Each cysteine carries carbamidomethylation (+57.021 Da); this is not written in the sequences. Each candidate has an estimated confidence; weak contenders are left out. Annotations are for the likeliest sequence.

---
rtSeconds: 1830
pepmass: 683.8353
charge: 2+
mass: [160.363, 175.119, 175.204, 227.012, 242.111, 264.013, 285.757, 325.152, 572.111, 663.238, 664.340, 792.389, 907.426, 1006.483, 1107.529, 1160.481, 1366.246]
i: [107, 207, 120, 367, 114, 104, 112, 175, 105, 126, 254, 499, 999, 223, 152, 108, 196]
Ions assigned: 175.119 y1+, 664.340 y6+, 792.389 y8+, 1006.483 y10+, 1107.529 y11+, 907.426 b10+, 242.111 b3-H2O+
Hits:
1) GTTTVDGAGFGIDR (confidence 90%)
Mods: none
Chemical formula: C57H91N17O22
Calculated mass: 1365.6525 Da
Precursor mass error: +2.6 ppm
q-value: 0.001
Protein match: SURP and G-patch domain-containing protein 1 (SUGP1, Q8IWZ8)
Protein positions: 595-608
Protein's organism: Homo sapiens
Measured neutral mass: 1365.656 Da

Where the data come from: The sample was obtained from Homo sapiens. Sample details: treatment: bait: KAT6A-P300 fusion. Peptides were produced with trypsin as the protease. Instrument used: Orbitrap Exploris 480. Fragmentation used: HCD.